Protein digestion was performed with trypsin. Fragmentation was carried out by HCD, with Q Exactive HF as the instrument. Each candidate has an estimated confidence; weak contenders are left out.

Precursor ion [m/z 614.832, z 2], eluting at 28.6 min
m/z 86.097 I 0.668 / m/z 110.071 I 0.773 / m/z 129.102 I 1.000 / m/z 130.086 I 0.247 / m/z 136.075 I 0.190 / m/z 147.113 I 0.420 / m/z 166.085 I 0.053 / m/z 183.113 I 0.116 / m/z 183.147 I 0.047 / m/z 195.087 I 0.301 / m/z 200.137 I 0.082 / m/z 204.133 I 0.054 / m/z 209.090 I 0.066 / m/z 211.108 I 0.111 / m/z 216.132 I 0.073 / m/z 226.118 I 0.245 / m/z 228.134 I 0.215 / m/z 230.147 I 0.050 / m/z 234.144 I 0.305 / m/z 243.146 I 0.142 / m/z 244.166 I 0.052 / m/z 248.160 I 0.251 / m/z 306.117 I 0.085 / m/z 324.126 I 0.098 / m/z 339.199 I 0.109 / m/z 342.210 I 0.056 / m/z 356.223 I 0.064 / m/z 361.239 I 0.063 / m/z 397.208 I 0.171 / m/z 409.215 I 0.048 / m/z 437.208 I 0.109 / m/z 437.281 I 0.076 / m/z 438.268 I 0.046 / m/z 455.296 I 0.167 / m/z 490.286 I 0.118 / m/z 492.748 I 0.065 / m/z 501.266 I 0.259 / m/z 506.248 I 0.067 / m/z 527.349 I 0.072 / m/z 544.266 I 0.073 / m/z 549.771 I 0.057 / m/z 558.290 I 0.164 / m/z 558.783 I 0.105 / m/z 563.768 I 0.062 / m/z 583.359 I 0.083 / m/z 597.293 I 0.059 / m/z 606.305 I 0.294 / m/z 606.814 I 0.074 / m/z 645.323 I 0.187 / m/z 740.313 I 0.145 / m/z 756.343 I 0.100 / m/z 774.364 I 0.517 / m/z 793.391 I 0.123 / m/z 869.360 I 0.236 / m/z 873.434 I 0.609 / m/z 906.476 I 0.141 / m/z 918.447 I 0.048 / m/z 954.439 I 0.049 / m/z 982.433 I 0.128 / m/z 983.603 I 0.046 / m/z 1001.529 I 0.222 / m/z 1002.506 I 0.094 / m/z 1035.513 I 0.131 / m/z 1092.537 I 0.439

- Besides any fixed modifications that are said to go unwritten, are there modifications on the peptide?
  No, there is none to report.

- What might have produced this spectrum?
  {"LNKVETFYSK": 0.99}

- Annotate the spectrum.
  immonium L/I	86.097
y1-18	129.102
y1-17	130.086
immonium Y	136.075
y1	147.113
a2	200.137
b2-17	211.108
y2-18	216.132
b2	228.134
y2	234.144
internal-NK	243.146
b3-17	339.199
y3	397.208
b4-17	438.268
b4	455.296
y8(2+)	501.266
y9-17(2+)	549.771
y9(2+)	558.290
y5	645.323
y6	774.364
y7	873.434
y8	1001.529
Another precursor seems to contribute: HGELSTDELTK/2 at m/z 615.30, with b2 195.087, y2 248.160, y4 490.286, y7 793.391, b8 869.360, y8 906.476, y9 1035.513, y10 1092.537